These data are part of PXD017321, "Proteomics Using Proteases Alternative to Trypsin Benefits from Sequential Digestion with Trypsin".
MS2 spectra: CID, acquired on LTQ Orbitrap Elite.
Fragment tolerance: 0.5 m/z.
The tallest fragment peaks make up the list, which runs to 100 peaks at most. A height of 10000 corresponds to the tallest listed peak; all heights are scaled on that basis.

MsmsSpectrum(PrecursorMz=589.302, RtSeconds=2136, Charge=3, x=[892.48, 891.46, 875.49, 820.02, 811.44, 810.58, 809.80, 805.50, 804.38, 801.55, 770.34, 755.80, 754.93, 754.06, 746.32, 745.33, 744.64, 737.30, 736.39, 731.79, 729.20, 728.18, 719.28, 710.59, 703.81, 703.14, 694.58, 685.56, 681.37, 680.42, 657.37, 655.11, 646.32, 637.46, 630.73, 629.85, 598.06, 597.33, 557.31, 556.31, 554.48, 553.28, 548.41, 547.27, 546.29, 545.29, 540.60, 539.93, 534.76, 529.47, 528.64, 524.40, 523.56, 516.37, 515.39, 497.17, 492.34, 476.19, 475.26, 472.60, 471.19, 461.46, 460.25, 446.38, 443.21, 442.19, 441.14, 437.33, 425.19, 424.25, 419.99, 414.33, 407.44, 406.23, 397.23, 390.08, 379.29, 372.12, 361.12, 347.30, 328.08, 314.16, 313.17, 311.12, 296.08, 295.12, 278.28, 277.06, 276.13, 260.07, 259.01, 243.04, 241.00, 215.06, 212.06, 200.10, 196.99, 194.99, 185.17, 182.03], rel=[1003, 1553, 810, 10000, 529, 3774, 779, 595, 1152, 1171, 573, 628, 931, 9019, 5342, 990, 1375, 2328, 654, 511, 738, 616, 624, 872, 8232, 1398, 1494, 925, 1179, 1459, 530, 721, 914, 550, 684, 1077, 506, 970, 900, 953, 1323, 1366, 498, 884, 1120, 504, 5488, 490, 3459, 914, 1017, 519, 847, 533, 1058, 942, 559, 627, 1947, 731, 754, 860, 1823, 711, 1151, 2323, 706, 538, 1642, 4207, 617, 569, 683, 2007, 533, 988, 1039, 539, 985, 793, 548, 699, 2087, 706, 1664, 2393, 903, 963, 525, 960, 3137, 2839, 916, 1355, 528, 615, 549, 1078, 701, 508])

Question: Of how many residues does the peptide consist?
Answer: Number of residues: 16.

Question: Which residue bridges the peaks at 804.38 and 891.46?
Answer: Gap 87.08: serine (S), residue mass 87.03.

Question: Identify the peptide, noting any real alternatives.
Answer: {"KMTPDSSKSTLDKAKE": "99%"}

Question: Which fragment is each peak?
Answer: 276.13 y2+; 347.30 y3+; 475.26 y4+; 804.38 y7+; 891.46 y8+; 446.38 y8++; 597.33 y11++; 703.81 y13++; 754.06 y14++; 361.12 b3+; 875.49 b8+; 710.59 b13++; 746.32 b14++; 540.60 b15+++; 476.19 y4+ M+1; 805.50 y7+ M+1; 892.48 y8+ M+1

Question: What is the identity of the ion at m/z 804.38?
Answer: m/z 804.38 is labelled y7+, which refers to the last 7 residues (TLDKAKE), charge 1+.

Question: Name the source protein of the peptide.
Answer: Heat shock protein hsp9 (hsp9, P50519), residues 16 to 31.

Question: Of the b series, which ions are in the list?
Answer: b3, b8, b13, b14 and b15.